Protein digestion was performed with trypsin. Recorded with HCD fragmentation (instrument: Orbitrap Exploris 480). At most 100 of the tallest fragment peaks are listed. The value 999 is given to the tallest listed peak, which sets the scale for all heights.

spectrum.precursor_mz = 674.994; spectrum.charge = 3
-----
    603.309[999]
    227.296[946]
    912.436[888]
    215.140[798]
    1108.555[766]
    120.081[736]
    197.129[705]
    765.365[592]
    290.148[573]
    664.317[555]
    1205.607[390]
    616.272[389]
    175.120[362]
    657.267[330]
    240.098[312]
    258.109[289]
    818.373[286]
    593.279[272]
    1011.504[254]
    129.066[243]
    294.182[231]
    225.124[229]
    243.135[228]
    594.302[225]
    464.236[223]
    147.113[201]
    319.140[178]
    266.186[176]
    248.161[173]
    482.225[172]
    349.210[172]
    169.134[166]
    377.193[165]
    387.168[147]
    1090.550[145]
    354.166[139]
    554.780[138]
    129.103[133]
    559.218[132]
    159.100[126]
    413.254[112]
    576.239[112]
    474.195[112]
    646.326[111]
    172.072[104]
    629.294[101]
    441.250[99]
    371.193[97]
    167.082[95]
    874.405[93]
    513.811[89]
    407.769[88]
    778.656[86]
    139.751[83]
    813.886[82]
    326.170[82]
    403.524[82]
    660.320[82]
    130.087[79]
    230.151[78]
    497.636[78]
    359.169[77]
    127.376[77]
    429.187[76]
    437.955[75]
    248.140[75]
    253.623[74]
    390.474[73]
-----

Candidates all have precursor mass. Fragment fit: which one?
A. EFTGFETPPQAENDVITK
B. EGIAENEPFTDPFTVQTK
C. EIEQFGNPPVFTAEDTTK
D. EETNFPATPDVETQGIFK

Answer: C
Matched b and y ion counts: 2 for A, 3 for B, 15 for C and 2 for D.

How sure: almost certain, 99%
What each peak is: 120.081 (immonium F), 129.103 (y1-H2O), 130.087 (y1-NH3), 147.113 (y1), 169.134 (PV-CO internal), 172.072 (GN internal), 197.129 (PV internal), 215.140 (a2), 225.124 (b2-H2O), 230.151 (y2-H2O), 240.098 (EQ-H2O internal), 243.135 (b2), 248.161 (y2), 258.109 (EQ internal), 294.182 (PPV internal), 319.140 (FGN internal), 349.210 (y3), 354.166 (b3-H2O), 371.193 (IEQ internal), 441.250 (PPVF internal), 464.236 (y4), 482.225 (b4-H2O), 554.780 (y10^2), 593.279 (y5), 594.302 (y11-H2O^2), 603.309 (y11^2), 629.294 (b5-H2O), 664.317 (y6), 765.365 (y7), 818.373 (b7), 912.436 (y8), 1011.504 (y9), 1090.550 (y10-H2O), 1108.555 (y10), 1205.607 (y11)